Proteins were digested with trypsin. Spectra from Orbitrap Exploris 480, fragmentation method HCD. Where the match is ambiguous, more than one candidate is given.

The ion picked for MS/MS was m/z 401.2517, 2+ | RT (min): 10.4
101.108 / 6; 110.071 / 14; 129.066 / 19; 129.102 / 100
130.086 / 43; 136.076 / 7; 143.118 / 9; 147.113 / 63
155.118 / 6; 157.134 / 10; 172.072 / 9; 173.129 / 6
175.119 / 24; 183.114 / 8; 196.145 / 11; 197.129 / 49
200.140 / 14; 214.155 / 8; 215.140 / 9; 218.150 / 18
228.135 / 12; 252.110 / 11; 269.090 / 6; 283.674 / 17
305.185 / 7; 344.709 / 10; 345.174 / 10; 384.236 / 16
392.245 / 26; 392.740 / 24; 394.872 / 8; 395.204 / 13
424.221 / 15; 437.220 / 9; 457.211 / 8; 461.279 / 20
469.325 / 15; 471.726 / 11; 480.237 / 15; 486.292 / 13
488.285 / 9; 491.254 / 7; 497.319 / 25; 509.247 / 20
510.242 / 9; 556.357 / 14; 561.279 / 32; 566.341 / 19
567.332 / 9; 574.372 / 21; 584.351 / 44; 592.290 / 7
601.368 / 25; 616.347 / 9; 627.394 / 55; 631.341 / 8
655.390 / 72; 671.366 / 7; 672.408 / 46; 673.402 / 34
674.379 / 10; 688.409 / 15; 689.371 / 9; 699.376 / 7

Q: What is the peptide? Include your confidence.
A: RLNLSAK
Est. probability: 0.95

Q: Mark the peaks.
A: imm(K) 101.108 | y1-H2O 129.102 | y1-NH3 130.086 | y1 147.113 | y2-H2O 200.140 | y2 218.150 | b5-H2O++ 283.674 | y3 305.185 | b3 384.236 | precursor-H2O++ 392.245 | precursor-NH3++ 392.740 | a4 469.325 | b4 497.319 | a5 556.357 | b5-H2O 566.341 | b5 584.351 | a6 627.394 | b6 655.390

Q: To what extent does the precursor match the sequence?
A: The calculated m/z equals 401.2507; accordingly, the error equals +2.5 ppm.

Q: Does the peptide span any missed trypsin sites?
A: 1, on the C-terminal side of R1.

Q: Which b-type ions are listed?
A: b3, b4, b5 and b6.